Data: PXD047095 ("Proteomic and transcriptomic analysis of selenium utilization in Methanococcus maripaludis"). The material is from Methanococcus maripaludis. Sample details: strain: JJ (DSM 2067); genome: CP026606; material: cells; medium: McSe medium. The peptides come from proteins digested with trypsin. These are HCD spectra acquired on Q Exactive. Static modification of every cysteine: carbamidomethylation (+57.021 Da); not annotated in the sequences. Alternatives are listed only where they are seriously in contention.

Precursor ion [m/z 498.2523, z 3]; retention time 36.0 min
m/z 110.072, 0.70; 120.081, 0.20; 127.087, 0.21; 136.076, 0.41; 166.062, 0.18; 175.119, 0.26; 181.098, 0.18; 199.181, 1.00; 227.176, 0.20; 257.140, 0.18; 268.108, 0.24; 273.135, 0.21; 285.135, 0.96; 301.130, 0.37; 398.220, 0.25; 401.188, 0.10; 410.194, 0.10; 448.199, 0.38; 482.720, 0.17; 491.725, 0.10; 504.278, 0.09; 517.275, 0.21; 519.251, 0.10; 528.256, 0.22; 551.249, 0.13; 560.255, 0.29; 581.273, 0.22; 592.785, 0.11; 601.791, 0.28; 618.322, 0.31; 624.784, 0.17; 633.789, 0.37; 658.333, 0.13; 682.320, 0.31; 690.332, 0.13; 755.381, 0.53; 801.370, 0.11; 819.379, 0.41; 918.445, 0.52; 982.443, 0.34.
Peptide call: IIFHYHTGTM(+15.99)TR
Confidence: very high, 99%
Alternatives: none
Matched intensity: 90%
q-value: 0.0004
From protein: F420-dependent formate dehydrogenase 1 subunit alpha (fdhA1, Q6LXQ1)
Observed mass: 1491.735 Da
Peak labels:
110.07 imm. H
120.08 imm. F
136.08 imm. Y
175.12 y1
199.18 a2
227.18 b2
257.14 internal FH-CO
273.14 internal HY-CO
285.14 internal FH
301.13 internal HY
398.22 internal IFH
401.19 y7-H2O^2
410.19 y7^2
448.20 internal FHY
482.72 y8-H2O^2
491.73 y8^2
517.28 y5-CH4SO
528.26 y9-CH4SO^2
551.25 y9-H2O^2
560.26 y9^2
581.27 y5
601.79 y10-CH4SO^2
618.32 y6-CH4SO
624.78 y10-H2O^2
633.79 y10^2
658.33 y11-CH4SO^2
682.32 y6
690.33 y11^2
755.38 y7-CH4SO
801.37 y7-H2O
819.38 y7
918.45 y8-CH4SO
982.44 y8